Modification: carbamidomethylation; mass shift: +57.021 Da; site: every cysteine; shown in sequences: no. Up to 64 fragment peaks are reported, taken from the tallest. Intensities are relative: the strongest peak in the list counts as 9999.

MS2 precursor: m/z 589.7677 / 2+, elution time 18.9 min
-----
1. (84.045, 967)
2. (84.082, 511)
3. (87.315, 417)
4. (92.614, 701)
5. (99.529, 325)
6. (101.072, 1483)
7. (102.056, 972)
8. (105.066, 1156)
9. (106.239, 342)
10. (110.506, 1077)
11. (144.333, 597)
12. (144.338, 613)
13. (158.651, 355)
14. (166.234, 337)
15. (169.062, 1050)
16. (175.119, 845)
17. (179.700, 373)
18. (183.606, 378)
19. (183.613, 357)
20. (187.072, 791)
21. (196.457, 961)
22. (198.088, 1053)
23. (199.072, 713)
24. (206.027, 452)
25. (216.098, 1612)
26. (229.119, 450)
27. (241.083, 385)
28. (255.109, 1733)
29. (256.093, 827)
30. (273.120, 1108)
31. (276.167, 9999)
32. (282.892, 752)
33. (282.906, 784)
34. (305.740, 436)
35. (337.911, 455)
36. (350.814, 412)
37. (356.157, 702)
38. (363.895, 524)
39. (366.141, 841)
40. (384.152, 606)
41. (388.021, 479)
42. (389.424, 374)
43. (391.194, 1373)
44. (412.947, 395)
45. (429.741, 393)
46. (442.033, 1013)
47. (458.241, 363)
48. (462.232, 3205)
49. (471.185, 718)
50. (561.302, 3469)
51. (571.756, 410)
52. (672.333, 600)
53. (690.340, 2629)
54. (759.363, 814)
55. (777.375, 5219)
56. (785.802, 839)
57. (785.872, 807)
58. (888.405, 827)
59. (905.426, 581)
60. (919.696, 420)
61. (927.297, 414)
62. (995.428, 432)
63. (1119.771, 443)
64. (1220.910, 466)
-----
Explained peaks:
175.119: y1
276.167: y2
391.194: y3
462.232: y4
561.302: y5
690.340: y6
777.375: y7
905.426: y8
187.072: b2
672.333: y6-H2O
759.363: y7-H2O
888.405: y8-NH3
169.062: b2-H2O
256.093: b3-H2O
384.152: b4-H2O
471.185: b5-H2O
102.056: a1
198.088: SQ-H2O internal
216.098: SQ internal
229.119: EV internal
255.109: GSQ-H2O internal
273.120: GSQ internal
84.045: imm(E-H2O)
101.072: imm(Q)
Sequence: EGSQSEVADTR
Assignment confidence: 0.99
Next best: none
Modified residues: none
Formula: C45H75N15O22
Backbone bonds with an ion: 9 of 10
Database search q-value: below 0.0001
Organism: Sparus aurata

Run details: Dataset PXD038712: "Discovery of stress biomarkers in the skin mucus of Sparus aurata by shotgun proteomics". Taxon: Sparus aurata. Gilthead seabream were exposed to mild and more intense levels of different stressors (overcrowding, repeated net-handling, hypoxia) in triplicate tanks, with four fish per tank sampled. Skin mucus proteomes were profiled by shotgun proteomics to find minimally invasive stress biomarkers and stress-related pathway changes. The proteins were cleaved with trypsin. Note that the instrument was Q Exactive.